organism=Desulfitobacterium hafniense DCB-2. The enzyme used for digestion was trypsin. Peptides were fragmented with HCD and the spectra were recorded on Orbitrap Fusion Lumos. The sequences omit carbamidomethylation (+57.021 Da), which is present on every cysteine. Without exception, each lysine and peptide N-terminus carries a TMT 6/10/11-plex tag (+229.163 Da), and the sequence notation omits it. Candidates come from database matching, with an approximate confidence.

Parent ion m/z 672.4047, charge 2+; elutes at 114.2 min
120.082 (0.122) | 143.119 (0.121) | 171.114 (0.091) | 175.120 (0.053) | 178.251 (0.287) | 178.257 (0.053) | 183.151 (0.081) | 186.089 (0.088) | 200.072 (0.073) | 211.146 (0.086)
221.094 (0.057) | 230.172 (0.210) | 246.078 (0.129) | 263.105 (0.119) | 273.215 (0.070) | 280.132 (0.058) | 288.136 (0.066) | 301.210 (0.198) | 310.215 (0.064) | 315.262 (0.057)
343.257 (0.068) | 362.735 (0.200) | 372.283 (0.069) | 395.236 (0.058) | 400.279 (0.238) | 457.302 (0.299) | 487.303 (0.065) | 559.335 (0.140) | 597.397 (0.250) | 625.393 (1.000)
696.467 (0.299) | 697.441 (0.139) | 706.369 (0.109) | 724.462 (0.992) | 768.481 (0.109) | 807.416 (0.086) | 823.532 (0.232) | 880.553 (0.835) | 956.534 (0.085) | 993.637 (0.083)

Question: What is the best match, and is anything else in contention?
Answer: AVGPAVVGIANF
Posterior probability: 0.99

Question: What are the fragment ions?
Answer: 625.393 = b5; 724.462 = b6; 880.553 = b8; 457.302 = b3; 696.467 = a6; 597.397 = a5; 400.279 = b2; 823.532 = b7; 230.172 = tag ion; 301.210 = b1; 120.082 = Imm-F; 143.119 = internal AV-CO; 263.105 = y2-NH3; 171.114 = internal AV; 186.089 = internal AN; 993.637 = b9; 273.215 = a1; 372.283 = a2; 280.132 = y2

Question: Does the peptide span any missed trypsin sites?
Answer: It has none.

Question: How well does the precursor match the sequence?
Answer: Theoretical m/z 672.3979; mass error +10.2 ppm.

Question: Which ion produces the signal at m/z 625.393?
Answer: m/z 625.393 is identified as b5, representing the first 5 residues (AVGPA), charge 1+.